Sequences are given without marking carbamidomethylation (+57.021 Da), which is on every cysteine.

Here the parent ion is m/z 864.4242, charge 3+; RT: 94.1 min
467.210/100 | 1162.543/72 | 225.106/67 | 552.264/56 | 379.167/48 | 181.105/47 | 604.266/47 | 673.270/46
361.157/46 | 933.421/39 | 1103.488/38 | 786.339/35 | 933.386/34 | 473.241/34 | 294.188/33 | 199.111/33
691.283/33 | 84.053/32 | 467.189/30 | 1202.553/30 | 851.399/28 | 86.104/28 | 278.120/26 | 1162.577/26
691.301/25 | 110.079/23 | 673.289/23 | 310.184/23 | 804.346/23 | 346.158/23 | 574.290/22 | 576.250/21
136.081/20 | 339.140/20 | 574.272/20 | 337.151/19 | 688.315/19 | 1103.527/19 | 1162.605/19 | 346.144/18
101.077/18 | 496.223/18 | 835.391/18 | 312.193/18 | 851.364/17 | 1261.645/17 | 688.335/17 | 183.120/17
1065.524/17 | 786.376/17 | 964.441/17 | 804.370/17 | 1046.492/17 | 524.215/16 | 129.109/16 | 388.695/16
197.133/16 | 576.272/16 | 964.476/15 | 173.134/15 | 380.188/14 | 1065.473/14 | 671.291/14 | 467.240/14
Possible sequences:
- SHNQHSIEIGVQVPTIYNTYYK, 0.99
Formula: C117H175N31O36
Calculated mass: 2590.2816 Da
Error: -11.9 ppm
Explained intensity: 50%
Bond coverage: 19 of 21
Taxon: Helicobacter pylori
Peak identities:
467.210/100 (b4) | 1162.543/72 (n/a) | 225.106/67 (b2) | 552.264/56 (b10(2+)) | 379.167/48 (int YNT) | 181.105/47 (n/a) | 604.266/47 (b5) | 673.270/46 (n/a)
361.157/46 (n/a) | 933.421/39 (b8) | 1103.488/38 (n/a) | 786.339/35 (n/a) | 933.386/34 (n/a) | 473.241/34 (y3) | 294.188/33 (n/a) | 199.111/33 (int PT)
691.283/33 (b6) | 84.053/32 (n/a) | 467.189/30 (n/a) | 1202.553/30 (b11) | 851.399/28 (y6) | 86.104/28 (n/a) | 278.120/26 (n/a) | 1162.577/26 (y9)
691.301/25 (n/a) | 110.079/23 (n/a) | 673.289/23 (b6-H2O) | 310.184/23 (y2) | 804.346/23 (n/a) | 346.158/23 (n/a) | 574.290/22 (y4) | 576.250/21 (n/a)
136.081/20 (n/a) | 339.140/20 (b3) | 574.272/20 (n/a) | 337.151/19 (b6-H2O(2+)) | 688.315/19 (n/a) | 1103.527/19 (b10) | 1162.605/19 (n/a) | 346.144/18 (b6(2+))
101.077/18 (n/a) | 496.223/18 (n/a) | 835.391/18 (n/a) | 312.193/18 (int PTI) | 851.364/17 (n/a) | 1261.645/17 (y10) | 688.335/17 (y5) | 183.120/17 (n/a)
1065.524/17 (y8) | 786.376/17 (b7-H2O) | 964.441/17 (n/a) | 804.370/17 (b7) | 1046.492/17 (b9) | 524.215/16 (n/a) | 129.109/16 (n/a) | 388.695/16 (n/a)
197.133/16 (int VP) | 576.272/16 (a5) | 964.476/15 (y7) | 173.134/15 (n/a) | 380.188/14 (n/a) | 1065.473/14 (n/a) | 671.291/14 (y5-NH3) | 467.240/14 (n/a)

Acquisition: Conditions of this sample: organism: Helicobacter pylori. The protease here was trypsin.